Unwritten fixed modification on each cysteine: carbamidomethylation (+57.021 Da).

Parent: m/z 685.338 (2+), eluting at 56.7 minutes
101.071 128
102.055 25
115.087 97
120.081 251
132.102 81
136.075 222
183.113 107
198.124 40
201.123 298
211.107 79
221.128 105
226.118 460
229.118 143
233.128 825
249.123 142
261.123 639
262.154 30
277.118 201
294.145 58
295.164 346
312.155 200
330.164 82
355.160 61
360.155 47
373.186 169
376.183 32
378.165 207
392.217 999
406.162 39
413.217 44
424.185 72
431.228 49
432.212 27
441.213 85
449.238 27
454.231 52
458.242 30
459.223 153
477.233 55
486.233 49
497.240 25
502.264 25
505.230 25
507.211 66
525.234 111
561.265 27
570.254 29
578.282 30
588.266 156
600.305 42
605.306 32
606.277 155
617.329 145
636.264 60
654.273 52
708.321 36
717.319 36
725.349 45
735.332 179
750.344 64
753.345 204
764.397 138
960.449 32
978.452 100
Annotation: y1 +L (132.102) | y2 +Y (295.164) | y3 +P (392.217) | y5 +PQ (617.329) | y6 +F (764.397) | b2 +EV (229.118) | b3 +T (330.164) | b4 +F (477.233) | b5 +E (606.277) | b6 +F (753.345) | b8 +PQ (978.452) | y4-H2O (502.264) | y5-NH3 (600.305) | b2-H2O (211.107) | b3-H2O (312.155) | b4-H2O (459.223) | b5-H2O (588.266) | b6-H2O (735.332) | b8-H2O (960.449) | a1 (102.055) | a2 (201.123) | a4 (449.238) | a5 (578.282) | a6 (725.349) | internal-PQ-CO (198.124) | internal-TF-CO (221.128) | internal-PQ (226.118) | internal-PY-CO (233.128) | internal-TF (249.123) | internal-PY (261.123) | internal-FE (277.118) | internal-TFE-H2O (360.155) | internal-FPQ (373.186) | internal-TFE (378.165) | internal-FEF (424.185) | internal-PQPY (486.233) | internal-TFEF (525.234) | imm Q (101.071) | imm F (120.081) | imm Y (136.075)
Interpretation: EVTFEFPQPYL
Confidence: 75%
Close rivals: EVTFEFPQPYI (20%)
These differ only by I and L, which have the same mass.

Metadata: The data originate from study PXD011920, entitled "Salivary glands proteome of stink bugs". Recorded for this sample: material: salivary glands (mature females); extract: soluble protein, trypsin digest. The digest was prepared with trypsin. Analysis was carried out on Q Exactive Plus.